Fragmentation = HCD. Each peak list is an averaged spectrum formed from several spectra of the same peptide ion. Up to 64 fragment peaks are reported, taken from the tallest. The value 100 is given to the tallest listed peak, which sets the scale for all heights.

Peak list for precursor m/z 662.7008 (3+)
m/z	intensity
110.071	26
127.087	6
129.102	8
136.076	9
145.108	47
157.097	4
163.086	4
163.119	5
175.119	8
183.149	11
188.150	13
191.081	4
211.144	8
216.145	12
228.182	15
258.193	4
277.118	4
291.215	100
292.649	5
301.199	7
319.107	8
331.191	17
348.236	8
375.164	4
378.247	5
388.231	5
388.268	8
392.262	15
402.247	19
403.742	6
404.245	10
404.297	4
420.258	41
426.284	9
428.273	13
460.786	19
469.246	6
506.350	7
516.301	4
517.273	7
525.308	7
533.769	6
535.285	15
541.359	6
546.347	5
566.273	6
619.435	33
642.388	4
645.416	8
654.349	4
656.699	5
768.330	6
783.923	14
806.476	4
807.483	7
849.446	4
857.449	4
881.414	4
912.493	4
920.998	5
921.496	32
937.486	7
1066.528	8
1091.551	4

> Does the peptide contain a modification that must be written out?
Yes. What should be reported: an iTRAQ 4-plex tag on the N-terminus, an iTRAQ 4-plex tag on K1, an iTRAQ 4-plex tag on K8 and an iTRAQ 4-plex tag on K11.

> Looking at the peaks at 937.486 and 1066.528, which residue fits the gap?
That is a gap of 129.042, so it matches glutamate (E) (residue mass 129.043).

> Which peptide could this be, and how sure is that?
[iTRAQ4plex]-K[iTRAQ4plex]EDFEELK[iTRAQ4plex]DEK[iTRAQ4plex] (0.99)

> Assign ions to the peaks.
291.215 is y1 | 420.258 is y2 | 535.285 is y3 | 807.483 is y4 | 404.245 is y4²⁺ | 460.786 is y5²⁺ | 525.308 is y6²⁺ | 546.347 is b2 | 331.191 is b3²⁺ | 937.486 is b5 | 469.246 is b5²⁺ | 1066.528 is b6 | 533.769 is b6²⁺ | 783.923 is b9²⁺ | 402.247 is y2-H2O | 517.273 is y3-H2O | 516.301 is y6-H2O²⁺ | 656.699 is parent-H2O³⁺ | 277.118 is int. FE | 388.231 is int. K[iTRAQ4plex]D | 145.108 is whole tag